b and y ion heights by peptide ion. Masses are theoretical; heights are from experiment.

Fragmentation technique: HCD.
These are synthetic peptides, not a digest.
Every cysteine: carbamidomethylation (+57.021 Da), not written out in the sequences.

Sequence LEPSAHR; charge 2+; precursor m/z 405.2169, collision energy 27
175.119	10	y1+
243.134	19	b2+
284.154	100	y5++
312.178	1	y2+
383.215	7	y3+
470.247	15	y4+
567.300	82	y5+
696.342	3	y6+

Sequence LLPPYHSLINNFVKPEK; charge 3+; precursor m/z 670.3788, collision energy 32
147.113	10	y1+
227.175	22	b2+
373.208	56	y3+
404.721	2	b7++
488.267	8	y8++
501.303	15	y4+
544.809	2	y9++
600.372	22	y5+
713.396	7	y12++
747.440	9	y6+
794.928	7	y13++
808.435	14	b7+
843.454	16	y14++
861.483	10	y7+
891.981	100	y15++
975.526	13	y8+
1288.726	2	y11+

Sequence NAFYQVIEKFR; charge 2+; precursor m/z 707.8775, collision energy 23
175.119	13	y1+
186.087	25	b2+
322.187	23	y2+
333.156	71	b3+
450.282	39	y3+
496.219	24	b4+
541.803	25	y8++
579.325	28	y4+
615.338	100	y9++
624.278	15	b5+
650.856	18	y10++
692.409	50	y5+
723.346	32	b6+
791.477	41	y6+
836.430	6	b7+
919.536	72	y7+
965.473	13	b8+
1082.599	72	y8+
1229.668	22	y9+
1240.636	5	b10+

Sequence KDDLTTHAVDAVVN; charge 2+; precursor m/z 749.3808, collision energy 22
133.061	4	y1+
232.129	14	y2+
244.129	1	b2+
331.198	2	y3+
359.156	1	b3+
402.235	2	y4+
548.767	2	b10++
584.286	23	b11++
633.820	80	b12++
674.336	4	b6+
683.354	100	b13++
685.333	2	y13++
687.367	1	y7+
811.394	3	b7+
824.426	2	y8+
882.432	2	b8+
925.474	1	y9+
981.500	5	b9+
1026.521	1	y10+
1096.527	5	b10+
1167.564	5	b11+
1266.632	13	b12+
1365.701	2	b13+

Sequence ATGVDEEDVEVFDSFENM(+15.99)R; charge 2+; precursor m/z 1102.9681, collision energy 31
173.092	10	b2+
175.119	11	y1+
230.114	5	b3+
322.154	7	y2+
329.182	15	b4+
436.197	16	y3+
444.209	12	b5+
565.240	17	y4+
573.251	11	b6+
702.294	12	b7+
712.308	14	y5+
799.340	64	y6+
817.321	29	b8+
914.367	46	y7+
916.389	14	b9+
1045.432	14	b10+
1061.436	100	y8+
1144.500	4	b11+
1160.504	51	y9+
1289.547	78	y10+
1388.615	24	y11+
1503.642	31	y12+
1632.685	16	y13+
1761.727	8	y14+
1876.754	11	y15+

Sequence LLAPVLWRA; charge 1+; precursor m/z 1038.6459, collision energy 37
227.175	100	b2+
298.213	52	b3+
432.235	38	y3+
494.334	59	b5+
607.418	33	b6+
741.441	37	y6+

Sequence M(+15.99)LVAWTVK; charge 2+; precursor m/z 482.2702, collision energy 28
147.113	16	y1+
246.181	12	y2+
261.127	33	b2+
347.229	17	y3+
352.211	2	y6++
360.195	28	b3+
431.232	3	b4+
533.308	16	y4+
604.345	66	y5+
617.312	1	b5+
703.414	100	y6+
718.359	2	b6+
816.498	16	y7+

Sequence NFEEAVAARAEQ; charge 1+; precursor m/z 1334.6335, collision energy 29
147.076	3	y1+
262.119	3	b2+
503.257	7	y4+
520.204	9	b4+
574.294	7	y5+
591.241	25	b5+
645.331	6	y6+
690.309	21	b6+
761.346	13	b7+
815.437	66	y8+
832.384	8	b8+
944.480	50	y9+
988.485	37	b9+
1059.522	10	b10+
1073.522	5	y10+
1188.564	100	b11+
1220.591	8	y11+

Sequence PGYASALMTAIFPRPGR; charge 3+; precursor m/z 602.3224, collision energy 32
155.081	34	b2+
175.119	13	y1+
243.151	3	y4++
291.677	1	y5++
318.145	33	b3+
329.193	6	y3+
365.211	3	y6++
389.182	14	b4+
421.753	2	y7++
457.272	3	y8++
476.214	2	b5+
507.796	11	y9++
547.251	3	b6+
573.316	28	y10++
582.347	6	y5+
629.858	37	y11++
660.335	3	b7+
665.377	41	y12++
708.893	100	y13++
729.415	6	y6+
744.411	80	y14++
791.376	1	b8+
825.943	47	y15++
842.500	2	y7+
854.454	96	y16++
913.537	4	y8+
1014.584	3	y9+
1145.625	3	y10+